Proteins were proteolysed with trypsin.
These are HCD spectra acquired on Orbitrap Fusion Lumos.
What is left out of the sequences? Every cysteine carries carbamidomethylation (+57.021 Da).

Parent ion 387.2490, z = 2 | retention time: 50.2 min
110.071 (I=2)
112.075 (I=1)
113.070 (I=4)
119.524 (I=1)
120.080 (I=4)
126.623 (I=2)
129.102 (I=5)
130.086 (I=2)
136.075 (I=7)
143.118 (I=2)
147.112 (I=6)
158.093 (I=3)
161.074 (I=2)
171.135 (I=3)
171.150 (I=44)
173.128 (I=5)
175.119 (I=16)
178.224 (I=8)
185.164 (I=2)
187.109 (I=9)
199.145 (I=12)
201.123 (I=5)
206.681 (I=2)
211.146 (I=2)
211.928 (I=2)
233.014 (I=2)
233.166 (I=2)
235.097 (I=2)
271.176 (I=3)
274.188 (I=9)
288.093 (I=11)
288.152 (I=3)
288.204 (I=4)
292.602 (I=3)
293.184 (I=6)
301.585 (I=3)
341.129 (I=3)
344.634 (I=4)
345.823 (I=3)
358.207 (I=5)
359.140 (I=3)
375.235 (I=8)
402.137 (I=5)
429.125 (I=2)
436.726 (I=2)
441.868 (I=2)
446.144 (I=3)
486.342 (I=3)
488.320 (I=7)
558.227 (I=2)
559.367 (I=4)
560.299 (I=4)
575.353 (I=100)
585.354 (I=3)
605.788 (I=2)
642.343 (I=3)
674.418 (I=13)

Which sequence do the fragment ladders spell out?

The precursor, m/z 387.2490 with charge state 2+, has neutral mass 772.483 Da.

y ions: C-terminus first, starting mass water plus a proton (19.018):
y1 175.119: +156.101 = R
y2 288.204: +113.085 = L/I
y3 375.235: +87.031 = S
y4 488.320: +113.085 = L/I
y5 575.353: +87.033 = S
y6 674.418: +99.065 = V
Subtracting the last y ion from MH+: 99.07 = V

Assigned peptide VVSISLR, theoretical mass 772.481 Da. These steps cannot tell L from I.

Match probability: 99%
Ion assignments: 175.119 = y1, 288.204 = y2, 375.235 = y3, 488.320 = y4, 575.353 = y5, 674.418 = y6, 199.145 = b2, 158.093 = y1-17, 271.176 = y2-17, 358.207 = y3-17, 171.150 = a2, 173.128 = int SI-28, 187.109 = int VS, 201.123 = int SI